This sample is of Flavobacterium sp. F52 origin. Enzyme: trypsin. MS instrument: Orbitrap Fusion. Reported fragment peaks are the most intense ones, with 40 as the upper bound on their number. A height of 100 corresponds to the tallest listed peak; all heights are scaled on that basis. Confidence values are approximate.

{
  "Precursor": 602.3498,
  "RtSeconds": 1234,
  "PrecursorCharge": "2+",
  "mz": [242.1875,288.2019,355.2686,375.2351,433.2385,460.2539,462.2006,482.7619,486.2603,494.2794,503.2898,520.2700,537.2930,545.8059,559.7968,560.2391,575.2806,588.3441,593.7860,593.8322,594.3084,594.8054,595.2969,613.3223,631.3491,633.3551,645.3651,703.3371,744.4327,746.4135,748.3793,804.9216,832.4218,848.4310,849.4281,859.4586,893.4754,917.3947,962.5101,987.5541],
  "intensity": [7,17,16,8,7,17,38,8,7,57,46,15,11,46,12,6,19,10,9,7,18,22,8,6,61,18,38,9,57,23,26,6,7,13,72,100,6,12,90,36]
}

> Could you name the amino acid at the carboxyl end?
The residue is lysine (K).

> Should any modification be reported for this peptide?
None to report.

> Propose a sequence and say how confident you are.
IKITDLSTGQK - secure, 99%

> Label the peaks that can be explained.
y4 = 433.24, y5 = 520.27, y6 = 633.36, y7 = 748.38, y8 = 849.43, y9 = 962.51, y10^2 = 545.81, b2 = 242.19, b3 = 355.27, y10-NH3^2 = 537.29, parent-NH3^2 = 593.83
Likely also present: SMKDIQGALSR/2 at m/z 603.32, with y3 = 375.24, b4 = 462.20, y5 = 503.29, b5 = 575.28, y6 = 631.35, b6 = 703.34, y7 = 744.43, y8 = 859.46, y9 = 987.55